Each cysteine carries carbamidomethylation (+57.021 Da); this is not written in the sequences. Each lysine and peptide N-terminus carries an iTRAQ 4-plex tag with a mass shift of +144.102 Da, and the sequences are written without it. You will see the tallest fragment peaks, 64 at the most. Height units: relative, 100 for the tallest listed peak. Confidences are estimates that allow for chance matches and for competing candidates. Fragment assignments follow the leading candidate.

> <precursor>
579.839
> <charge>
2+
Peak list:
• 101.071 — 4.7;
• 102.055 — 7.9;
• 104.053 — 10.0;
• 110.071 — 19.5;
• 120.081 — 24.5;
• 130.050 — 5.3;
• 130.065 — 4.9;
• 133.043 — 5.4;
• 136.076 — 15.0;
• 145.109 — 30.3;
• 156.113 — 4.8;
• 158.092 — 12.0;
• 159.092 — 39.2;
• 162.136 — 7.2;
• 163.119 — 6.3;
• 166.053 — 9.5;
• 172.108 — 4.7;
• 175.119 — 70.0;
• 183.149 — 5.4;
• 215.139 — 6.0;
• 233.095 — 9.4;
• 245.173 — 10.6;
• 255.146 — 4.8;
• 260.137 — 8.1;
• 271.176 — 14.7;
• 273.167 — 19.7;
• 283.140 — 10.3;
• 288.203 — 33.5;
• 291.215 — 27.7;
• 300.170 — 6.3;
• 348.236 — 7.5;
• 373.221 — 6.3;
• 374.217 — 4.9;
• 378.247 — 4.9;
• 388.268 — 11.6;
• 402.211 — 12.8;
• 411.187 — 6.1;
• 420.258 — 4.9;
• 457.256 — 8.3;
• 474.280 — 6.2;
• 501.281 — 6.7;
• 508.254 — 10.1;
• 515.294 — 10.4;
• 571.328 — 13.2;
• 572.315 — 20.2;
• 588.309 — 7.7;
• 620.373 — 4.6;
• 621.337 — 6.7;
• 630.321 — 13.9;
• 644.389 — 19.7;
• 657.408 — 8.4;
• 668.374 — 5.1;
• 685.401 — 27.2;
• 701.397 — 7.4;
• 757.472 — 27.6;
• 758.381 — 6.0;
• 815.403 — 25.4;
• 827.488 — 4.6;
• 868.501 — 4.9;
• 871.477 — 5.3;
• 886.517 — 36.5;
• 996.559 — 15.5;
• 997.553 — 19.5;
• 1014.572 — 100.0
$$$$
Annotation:
ion	m/z
y(1) +R	175.119
y(2) +L	288.203
y(3) +W	474.280
y(5) +GL	644.389
y(6) +L	757.472
y(7) +E	886.517
b(1) +Q	273.167
b(2) +E	402.211
b(3) +L	515.294
b(4) +G	572.315
b(5) +L	685.401
b(6) +W	871.477
y(1)-NH3	158.092
y(2)-NH3	271.176
y(3)-NH3	457.256
y(7)-H2O	868.501
b(5)-NH3	668.374
a(1)	245.173
a(2)	374.217
a(5)	657.408
parent-NH3²⁺	571.328
internal LW	300.170
imm(Q)	101.071
imm(E)	102.055
imm(W)	159.092
tag ion	145.109
ID: QELGLWLR, very strong, 99%
Modifications: only the fixed ones
Formula: C51[13C]3H87N14[15N]O13
Intensity explained: 50%
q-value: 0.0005
Source protein: Phenylethanolamine N-methyltransferase (Pnmt, P40935)
Protein positions: 119-126

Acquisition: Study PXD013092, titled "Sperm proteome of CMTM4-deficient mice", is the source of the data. The sample was sourced from Mus musculus. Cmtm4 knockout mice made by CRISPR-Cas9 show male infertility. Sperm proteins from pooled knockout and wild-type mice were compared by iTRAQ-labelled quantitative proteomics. Proteins were subjected to digestion with trypsin. For these measurements the instrument was Q Exactive.